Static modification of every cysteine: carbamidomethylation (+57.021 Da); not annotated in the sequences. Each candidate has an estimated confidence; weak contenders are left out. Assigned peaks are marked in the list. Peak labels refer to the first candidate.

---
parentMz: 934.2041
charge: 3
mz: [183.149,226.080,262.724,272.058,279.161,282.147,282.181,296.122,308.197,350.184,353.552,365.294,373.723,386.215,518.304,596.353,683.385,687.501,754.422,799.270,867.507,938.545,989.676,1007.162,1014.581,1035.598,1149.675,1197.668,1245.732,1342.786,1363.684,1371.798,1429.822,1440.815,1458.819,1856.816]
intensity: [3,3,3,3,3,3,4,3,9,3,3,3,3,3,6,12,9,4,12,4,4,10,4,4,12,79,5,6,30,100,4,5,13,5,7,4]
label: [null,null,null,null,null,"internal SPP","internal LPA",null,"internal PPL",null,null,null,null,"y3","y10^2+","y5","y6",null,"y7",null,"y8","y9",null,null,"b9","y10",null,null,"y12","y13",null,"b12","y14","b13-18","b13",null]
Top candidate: LKIETLTNTPFISPPLPAIASPIPNR - 0.90
Mods: none
Elemental formula: C130H214N32O36
Precursor error: +0.2 ppm
Matched intensity: 83%
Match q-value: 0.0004
Protein match: RNA-binding protein VTS1 (VTS1, Q08831)
Taxon: Saccharomyces cerevisiae
Measured neutral mass: 2799.590 Da
Residues whose order the peaks leave open: L1-T9, P10-I12, P15-L16, P22-I23, P24-R26

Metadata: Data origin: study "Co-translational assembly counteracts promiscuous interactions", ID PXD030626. Species of origin: Saccharomyces cerevisiae. Conditions of this sample: material: affinity pull-down eluate. Protease used: trypsin. The mass spectrometer was Orbitrap Fusion Lumos. Processing: isotope clusters collapsed and converted to charge 1; other peaks left as measured.